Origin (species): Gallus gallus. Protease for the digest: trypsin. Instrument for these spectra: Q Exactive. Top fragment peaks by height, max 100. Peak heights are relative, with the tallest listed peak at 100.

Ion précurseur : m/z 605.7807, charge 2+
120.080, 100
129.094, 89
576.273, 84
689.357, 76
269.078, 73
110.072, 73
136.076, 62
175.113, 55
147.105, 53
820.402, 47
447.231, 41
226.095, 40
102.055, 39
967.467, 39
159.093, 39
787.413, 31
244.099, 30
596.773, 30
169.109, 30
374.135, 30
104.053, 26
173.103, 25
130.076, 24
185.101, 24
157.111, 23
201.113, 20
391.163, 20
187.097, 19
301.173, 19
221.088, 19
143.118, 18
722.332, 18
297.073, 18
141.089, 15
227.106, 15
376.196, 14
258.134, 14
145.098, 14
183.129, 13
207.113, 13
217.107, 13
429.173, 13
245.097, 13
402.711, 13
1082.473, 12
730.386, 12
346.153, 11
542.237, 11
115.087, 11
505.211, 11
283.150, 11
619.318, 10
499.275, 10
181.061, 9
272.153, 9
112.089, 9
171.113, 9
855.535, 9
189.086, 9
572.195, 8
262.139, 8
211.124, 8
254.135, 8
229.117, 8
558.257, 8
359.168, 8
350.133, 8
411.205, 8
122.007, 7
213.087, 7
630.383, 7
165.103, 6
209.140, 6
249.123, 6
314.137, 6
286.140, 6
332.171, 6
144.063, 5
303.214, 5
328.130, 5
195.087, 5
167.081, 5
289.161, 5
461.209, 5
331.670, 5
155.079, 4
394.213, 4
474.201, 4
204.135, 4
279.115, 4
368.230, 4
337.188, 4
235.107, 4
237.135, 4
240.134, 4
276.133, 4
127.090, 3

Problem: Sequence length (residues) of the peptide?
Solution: It has 10 residues.

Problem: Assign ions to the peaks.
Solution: 289.161 -> y2 +NR | 376.196 -> y3 +S | 447.231 -> y4 +A | 576.273 -> y5 +E | 689.357 -> y6 +L | 820.402 -> y7 +M | 967.467 -> y8 +F | 1082.473 -> y9 +D | 391.163 -> b3 +QDF | 359.168 -> y3-NH3 | 558.257 -> y5-H2O | 374.135 -> b3-NH3 | 596.773 -> p-H2O++ | 102.055 -> imm E | 104.053 -> imm M | 120.080 -> imm F

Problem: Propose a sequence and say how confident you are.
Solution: QDFMLEASNR (99%)

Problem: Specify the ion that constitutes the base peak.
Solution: Ion imm F is the peak at m/z 120.080: the immonium ion of phenylalanine.

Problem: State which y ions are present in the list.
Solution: y2, y3, y4, y5, y6, y7, y8 and y9.

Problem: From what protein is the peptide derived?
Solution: Alpha-2-macroglobulin-like protein 1 (A2ML4, A0A8V1A5K3), residues 1284 to 1293; number of other genes with the same peptide: 1.